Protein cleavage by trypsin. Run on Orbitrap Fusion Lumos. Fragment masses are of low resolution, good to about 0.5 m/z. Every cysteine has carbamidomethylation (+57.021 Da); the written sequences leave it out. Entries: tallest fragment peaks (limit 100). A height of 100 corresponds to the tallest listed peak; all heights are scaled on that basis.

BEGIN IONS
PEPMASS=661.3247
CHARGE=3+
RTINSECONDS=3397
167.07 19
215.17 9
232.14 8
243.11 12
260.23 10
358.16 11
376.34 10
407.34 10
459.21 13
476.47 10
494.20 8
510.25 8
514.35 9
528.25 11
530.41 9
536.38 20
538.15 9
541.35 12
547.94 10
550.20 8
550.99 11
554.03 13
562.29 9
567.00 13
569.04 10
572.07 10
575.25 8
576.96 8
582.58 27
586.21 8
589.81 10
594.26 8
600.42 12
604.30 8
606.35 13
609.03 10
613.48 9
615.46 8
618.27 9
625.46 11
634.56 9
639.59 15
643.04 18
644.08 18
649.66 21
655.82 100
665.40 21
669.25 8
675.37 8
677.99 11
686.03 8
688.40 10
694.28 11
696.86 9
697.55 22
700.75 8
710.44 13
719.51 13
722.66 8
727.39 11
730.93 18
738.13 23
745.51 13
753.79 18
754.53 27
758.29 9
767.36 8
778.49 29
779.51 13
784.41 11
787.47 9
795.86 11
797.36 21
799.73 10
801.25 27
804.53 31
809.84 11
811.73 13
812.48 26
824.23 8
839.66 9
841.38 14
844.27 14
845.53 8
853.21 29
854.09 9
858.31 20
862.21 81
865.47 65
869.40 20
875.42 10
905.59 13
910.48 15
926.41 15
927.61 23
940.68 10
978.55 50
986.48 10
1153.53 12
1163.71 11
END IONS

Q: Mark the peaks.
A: 232.14 is a2 | 243.11 is b2-17 | 260.23 is y2 | 358.16 is b3-17 | 407.34 is y3 | 536.38 is y4 | 550.20 is b10-18(2+) | 554.03 is y9(2+) | 562.29 is a5 | 582.58 is y10(2+) | 665.40 is y5 | 696.86 is y12(2+) | 778.49 is y6 | 779.51 is y6 isotope | 804.53 is y14(2+) | 858.31 is b8-18 | 862.21 is y15(2+) or b15(2+) | 865.47 is y7 | 927.61 is y16(2+) | 978.55 is y8 | 986.48 is b9-18 | 1163.71 is y10

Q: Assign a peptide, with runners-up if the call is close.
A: QMDTNNDGKLSLEEFIK
ID confidence: near certain

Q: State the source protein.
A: Neuron-specific calcium-binding protein hippocalcin (HPCA, A0A6J0U6A3), residues 155 to 171; it is shared, with other genes numbering 1.

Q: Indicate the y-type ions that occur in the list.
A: y2, y3, y4, y5, y6, y7, y8, y9, y10, y12, y14 and y16.

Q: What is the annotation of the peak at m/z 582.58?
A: You are looking at y10(2+) at m/z 582.58, which corresponds to the last 10 residues (GKLSLEEFIK), charge 2+.